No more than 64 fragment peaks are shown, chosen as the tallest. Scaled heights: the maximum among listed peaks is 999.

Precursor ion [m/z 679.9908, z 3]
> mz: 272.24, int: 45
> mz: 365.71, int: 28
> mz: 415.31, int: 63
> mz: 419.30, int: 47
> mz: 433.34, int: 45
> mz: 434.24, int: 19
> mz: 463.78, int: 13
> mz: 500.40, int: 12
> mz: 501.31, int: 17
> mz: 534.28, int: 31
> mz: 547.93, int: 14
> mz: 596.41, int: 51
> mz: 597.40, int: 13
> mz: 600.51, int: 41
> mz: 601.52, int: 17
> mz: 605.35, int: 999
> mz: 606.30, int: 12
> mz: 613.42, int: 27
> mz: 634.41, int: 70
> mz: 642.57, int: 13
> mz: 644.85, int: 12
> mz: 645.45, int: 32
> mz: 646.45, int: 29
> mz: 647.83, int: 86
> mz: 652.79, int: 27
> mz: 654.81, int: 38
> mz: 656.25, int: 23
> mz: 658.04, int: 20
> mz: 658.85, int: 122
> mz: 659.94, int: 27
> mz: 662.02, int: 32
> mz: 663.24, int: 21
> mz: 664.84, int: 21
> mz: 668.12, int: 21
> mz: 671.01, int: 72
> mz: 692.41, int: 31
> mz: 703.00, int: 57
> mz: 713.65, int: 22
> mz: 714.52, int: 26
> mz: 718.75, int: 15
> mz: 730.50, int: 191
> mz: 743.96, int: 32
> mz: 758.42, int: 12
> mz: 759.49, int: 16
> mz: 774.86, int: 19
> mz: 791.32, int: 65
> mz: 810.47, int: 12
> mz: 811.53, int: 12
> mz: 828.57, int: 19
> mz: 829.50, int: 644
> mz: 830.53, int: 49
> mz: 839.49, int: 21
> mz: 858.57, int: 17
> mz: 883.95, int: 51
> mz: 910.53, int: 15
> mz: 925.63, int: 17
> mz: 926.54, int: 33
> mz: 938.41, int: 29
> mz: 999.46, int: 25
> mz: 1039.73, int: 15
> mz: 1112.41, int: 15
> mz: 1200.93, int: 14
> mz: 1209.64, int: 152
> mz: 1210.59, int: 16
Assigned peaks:
y5+: 605.35
b6+: 829.50
b5+: 730.50
y10+: 1209.64
b2+: 415.31
y10-H2O++: 596.41
b14++: 883.95
b6+ iso1: 830.53
y3+: 419.30
y2+: 272.24
b9++: 600.51
y11++: 654.81
b7+: 926.54
b12-H2O++: 743.96
y6+: 692.41
y4+: 534.28
y8+: 999.46
b10-H2O++: 664.84
y7+: 839.49
y10+ iso1: 1210.59
y5+ iso1: 606.30
Possible sequences:
#1 [TMT6plex]-ANEDAVPLC[Carbamidomethyl]M[Oxidation]SADFPR, probability 0.99
Elemental formula: C83[13C]4H137N22[15N]O29S2 | Calculated mass: 2036.9499 Da | Precursor error: +0.4 ppm | Explained intensity: 68% | Backbone bonds with an ion: 11 of 15 | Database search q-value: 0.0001 | Protein: Alpha-ketoglutarate-dependent dioxygenase FTO (FTO, Q9C0B1) | Precursor neutral mass: 2036.951 Da | Residues whose order the peaks leave open: A1-N2, E3-A5, P15-R16

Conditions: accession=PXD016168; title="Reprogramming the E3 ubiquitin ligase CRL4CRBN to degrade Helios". Species: Homo sapiens. Experimental condition: run type: fraction series; strain: Jurkat; material: cells; health: T-cell acute lymphoblastic leukemia cell line; time: 4 hours; tmt channels: vehicle (DMSO) x3, ALV1 1 µM, ALV2 1 µM; fraction: 17. Proteins were subjected to digestion with trypsin. Measured on Orbitrap Fusion Lumos (CID). Fragments were measured at unit resolution, so match them within 0.5 m/z.